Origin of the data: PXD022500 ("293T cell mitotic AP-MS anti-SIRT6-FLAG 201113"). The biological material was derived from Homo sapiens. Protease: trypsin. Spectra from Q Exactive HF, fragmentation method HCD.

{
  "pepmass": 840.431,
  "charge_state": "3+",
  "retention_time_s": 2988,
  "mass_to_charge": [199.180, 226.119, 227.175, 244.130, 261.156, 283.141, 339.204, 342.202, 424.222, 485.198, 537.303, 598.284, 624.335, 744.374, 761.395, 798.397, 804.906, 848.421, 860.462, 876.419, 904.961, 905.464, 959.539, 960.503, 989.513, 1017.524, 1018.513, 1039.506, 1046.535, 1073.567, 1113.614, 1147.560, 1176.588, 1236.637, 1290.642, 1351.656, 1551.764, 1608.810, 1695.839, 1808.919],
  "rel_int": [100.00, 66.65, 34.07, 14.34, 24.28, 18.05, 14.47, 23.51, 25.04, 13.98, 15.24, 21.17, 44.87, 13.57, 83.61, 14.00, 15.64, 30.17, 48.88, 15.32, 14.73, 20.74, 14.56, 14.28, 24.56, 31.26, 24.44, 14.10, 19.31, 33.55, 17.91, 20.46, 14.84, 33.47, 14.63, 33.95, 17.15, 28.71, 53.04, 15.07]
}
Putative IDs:
* IIDSGPQLSGSLDYNVVHSLYNK (almost certain, 99%)
Modifications: none
Chemical formula: C112H175N29O37
Calculated mass: 2518.2704 Da
Intensity explained: 78%
Bonds covered: 16 of 22
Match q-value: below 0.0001
Source protein: Protein FAM91A1 (FAM91A1, Q658Y4)
Identified fragments:
199.180: a2
226.119: int. PQ
227.175: b2
244.130: y2-NH3
261.156: y2
283.141: int. GPQ
339.204: int. PQL
342.202: b3
424.222: y3
537.303: y4
624.335: y5
744.374: y6-NH3
761.395: y6
804.906: y14++
848.421: y15++
860.462: y7
904.961: y16++
905.464: y16++ isotope
959.539: y8
1017.524: y18++
1073.567: y9
1236.637: y10
1351.656: y11
1608.810: y14
1695.839: y15
1808.919: y16